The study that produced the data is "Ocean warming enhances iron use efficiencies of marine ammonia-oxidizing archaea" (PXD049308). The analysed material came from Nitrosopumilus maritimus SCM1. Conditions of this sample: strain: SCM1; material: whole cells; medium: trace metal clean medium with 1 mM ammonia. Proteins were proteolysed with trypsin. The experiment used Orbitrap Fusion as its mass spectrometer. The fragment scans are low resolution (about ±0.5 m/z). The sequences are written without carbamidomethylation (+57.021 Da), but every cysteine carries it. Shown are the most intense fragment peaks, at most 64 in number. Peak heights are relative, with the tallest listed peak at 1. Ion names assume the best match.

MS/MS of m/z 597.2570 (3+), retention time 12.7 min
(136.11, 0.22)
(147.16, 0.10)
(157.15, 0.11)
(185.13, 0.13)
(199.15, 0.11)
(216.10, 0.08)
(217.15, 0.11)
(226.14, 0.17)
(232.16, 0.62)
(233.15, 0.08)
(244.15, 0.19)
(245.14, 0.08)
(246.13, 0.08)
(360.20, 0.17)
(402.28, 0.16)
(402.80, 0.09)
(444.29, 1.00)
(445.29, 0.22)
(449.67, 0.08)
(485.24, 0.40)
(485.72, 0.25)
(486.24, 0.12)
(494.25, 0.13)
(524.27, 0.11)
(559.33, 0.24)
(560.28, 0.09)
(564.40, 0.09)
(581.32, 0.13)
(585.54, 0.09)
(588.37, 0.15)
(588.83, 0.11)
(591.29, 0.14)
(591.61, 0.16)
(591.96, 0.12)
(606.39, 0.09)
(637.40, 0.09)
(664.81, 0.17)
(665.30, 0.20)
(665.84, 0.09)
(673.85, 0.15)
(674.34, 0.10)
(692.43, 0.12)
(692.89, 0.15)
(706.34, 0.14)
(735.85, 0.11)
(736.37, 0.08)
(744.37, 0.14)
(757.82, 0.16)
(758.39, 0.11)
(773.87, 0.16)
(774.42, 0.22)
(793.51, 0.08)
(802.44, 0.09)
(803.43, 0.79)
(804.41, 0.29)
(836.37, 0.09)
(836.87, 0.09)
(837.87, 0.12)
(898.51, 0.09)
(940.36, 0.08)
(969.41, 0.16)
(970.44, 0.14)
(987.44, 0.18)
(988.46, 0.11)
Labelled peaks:
232.16	y(2) +GR
444.29	y(4) +PD
559.33	y(5) +D
706.34	y(6) +F
803.43	y(7) +P
402.28	y(7)++
606.39	y(10)++ +RHD
692.43	y(12)++ +GD
773.87	y(13)++ +Y
244.15	b(2) +EN
987.44	b(8)
494.25	b(8)++
673.85	b(11)++ +PFD
157.15	y(1)-H2O
226.14	b(2)-H2O
969.41	b(8)-H2O
485.24	b(8)-H2O++
591.61	precursor-H2O+++
136.11	Y immonium
445.29	y(4) 13C
560.28	y(5) 13C
804.41	y(7) 13C
988.46	b(8) 13C
Best hit: ENYGDRHDPFDPDGR
Posterior probability: 99%
Calculated mass: 1788.7452 Da
Error: +2.2 ppm
Share of listed intensity explained: 55%
Protein: Blue (type 1) copper domain-containing protein (Nmar_0004, A9A4Z5)
Species: Nitrosopumilus maritimus
Precursor neutral mass: 1788.749 Da